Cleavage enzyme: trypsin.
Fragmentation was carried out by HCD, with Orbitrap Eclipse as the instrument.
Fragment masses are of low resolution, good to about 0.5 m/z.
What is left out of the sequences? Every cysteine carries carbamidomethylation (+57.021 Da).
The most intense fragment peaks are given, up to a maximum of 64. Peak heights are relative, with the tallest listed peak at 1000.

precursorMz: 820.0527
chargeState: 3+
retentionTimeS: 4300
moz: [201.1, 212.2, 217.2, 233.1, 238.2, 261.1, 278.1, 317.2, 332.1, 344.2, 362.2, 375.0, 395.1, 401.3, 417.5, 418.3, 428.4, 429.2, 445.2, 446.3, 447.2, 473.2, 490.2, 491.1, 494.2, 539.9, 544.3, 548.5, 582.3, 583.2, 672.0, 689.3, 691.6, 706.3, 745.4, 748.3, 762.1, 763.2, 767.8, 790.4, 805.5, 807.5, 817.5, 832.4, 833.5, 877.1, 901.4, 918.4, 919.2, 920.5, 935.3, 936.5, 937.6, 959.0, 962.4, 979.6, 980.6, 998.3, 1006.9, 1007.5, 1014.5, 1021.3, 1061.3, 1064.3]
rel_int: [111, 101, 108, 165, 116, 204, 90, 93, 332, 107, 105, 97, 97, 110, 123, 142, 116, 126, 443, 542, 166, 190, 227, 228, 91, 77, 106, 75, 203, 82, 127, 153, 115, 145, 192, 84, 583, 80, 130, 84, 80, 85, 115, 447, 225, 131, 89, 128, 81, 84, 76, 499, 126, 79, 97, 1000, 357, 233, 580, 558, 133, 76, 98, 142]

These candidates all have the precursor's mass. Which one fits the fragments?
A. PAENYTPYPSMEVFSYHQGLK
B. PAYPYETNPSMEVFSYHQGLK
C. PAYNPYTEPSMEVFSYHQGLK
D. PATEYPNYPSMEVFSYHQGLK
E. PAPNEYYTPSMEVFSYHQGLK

C; PAYNPYTEPSMEVFSYHQGLK. Count the b and y ions that match: 11 for A, 14 for B, 18 for C, 11 for D and 12 for E.

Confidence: 99%
Peak identities: 317.2: y3 | 332.1: b3 | 418.3: a4 | 429.2: b4-NH3 | 445.2: y4 | 446.3: b4 | 447.2: b4+i | 490.2: y8^2 | 539.9: y9^2 | 582.3: y5 | 583.2: y5+i | 689.3: b6-NH3 | 706.3: b6 | 745.4: y6 | 762.1: y13^2 | 790.4: b7-NH3 | 832.4: y7 | 833.5: y7+i | 877.1: y15^2 | 918.4: b8-H2O | 919.2: b8-H2O+i | 936.5: b8 | 937.6: b8+i | 962.4: y8-NH3 | 979.6: y8 | 980.6: y8+i | 1006.9: y17^2 | 1064.3: y18^2